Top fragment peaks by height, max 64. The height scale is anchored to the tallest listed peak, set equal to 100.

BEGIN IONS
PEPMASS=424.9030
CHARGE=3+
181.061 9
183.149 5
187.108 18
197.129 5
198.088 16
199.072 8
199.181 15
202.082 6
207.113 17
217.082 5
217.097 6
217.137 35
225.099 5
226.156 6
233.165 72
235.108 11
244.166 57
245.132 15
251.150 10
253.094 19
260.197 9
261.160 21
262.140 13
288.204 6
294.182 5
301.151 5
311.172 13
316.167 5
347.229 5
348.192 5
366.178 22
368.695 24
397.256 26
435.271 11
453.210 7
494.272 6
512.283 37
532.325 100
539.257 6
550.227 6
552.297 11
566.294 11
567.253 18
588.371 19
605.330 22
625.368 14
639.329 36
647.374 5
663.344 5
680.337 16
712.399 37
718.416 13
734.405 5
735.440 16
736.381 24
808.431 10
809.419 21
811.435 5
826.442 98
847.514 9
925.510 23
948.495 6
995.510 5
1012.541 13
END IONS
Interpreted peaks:
| m/z | ion |
|---|---|
| 260.197 | y_2 +IK |
| 397.256 | y_3 +H |
| 512.283 | y_4 +D |
| 625.368 | y_5 +I |
| 712.399 | y_6 +S |
| 826.442 | y_7 +N |
| 925.510 | y_8 +V |
| 1012.541 | y_9 +S |
| 261.160 | b_2 +LF |
| 348.192 | b_3 +S |
| 494.272 | y_4-H2O |
| 808.431 | y_7-H2O |
| 809.419 | y_7-NH3 |
| 233.165 | a_2 |
| 301.151 | SVN internal |
| 366.178 | IDH internal |
| 453.210 | SIDH internal |
Peptide: LFSVNSIDHIK
Confidence: 0.99
Next best: none
Modified residues: none; Formula: C58H93N15O17; Calculated monoisotopic mass: 1271.6874 Da; Cleavages seen: 8 of 10; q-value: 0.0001; Source protein: SAGA complex/transcription factor TFIID complex subunit TAF5 (TAF5, P38129); Residues: 219-229; Order not shown by the fragments: L1-F2, I10-K11

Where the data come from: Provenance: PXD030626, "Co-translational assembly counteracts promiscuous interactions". Source species: Saccharomyces cerevisiae. Experimental condition: material: affinity pull-down eluate. Proteolysis was carried out with trypsin. The spectra were recorded on Orbitrap Fusion Lumos. Fragments with a clear isotope pattern were recalculated as singly charged ions.